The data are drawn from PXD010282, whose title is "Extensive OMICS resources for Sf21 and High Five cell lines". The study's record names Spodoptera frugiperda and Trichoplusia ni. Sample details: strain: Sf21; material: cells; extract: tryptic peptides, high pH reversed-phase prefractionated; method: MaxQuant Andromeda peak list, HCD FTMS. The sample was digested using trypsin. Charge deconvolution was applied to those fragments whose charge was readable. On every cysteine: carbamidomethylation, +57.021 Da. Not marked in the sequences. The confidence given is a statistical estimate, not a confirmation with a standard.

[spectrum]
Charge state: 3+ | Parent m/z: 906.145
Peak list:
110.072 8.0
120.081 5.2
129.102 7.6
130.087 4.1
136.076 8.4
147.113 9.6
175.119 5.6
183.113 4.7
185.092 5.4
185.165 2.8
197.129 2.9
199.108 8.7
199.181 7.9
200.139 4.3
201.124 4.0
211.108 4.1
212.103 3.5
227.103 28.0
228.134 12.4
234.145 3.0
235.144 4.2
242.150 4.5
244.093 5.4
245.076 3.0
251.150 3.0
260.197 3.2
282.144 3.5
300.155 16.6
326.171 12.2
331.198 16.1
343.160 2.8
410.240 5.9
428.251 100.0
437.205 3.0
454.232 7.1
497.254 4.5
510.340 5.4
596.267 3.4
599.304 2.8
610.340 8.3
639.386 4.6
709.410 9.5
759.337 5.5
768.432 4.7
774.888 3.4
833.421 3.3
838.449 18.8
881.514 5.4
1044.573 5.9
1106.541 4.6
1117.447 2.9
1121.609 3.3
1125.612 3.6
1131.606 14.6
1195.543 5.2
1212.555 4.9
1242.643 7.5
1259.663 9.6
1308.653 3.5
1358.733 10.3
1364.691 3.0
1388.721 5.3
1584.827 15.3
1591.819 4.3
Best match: IVM[Oxidation]HLVEPSVNENIDELQLVPPSK
ID confidence: 90%
Modified residues: oxidation on M3
Formula: C120H198N30O39S
Calculated mass: 2715.4153 Da
Intensity explained: 45%
Cleavages seen: 11 of 23
Precursor neutral mass: 2715.413 Da
Order taken from the database: I1-H4, P8-V10, N11-E12, N13-I14, D15-V20
Peaks accounted for: 110.07 imm H; 129.10 y1-H2O; 130.09 y1-NH3; 147.11 y1; 185.17 a2; 234.15 y2; 282.14 internal PPS; 326.17 internal VEP; 331.20 y3; 343.16 internal VNE; 410.24 y4-H2O; 428.25 y4; 497.25 b4; 610.34 b5; 709.41 b6; 838.45 b7; 1121.61 b10; 1125.61 y10; 1364.69 b12; 1591.82 b14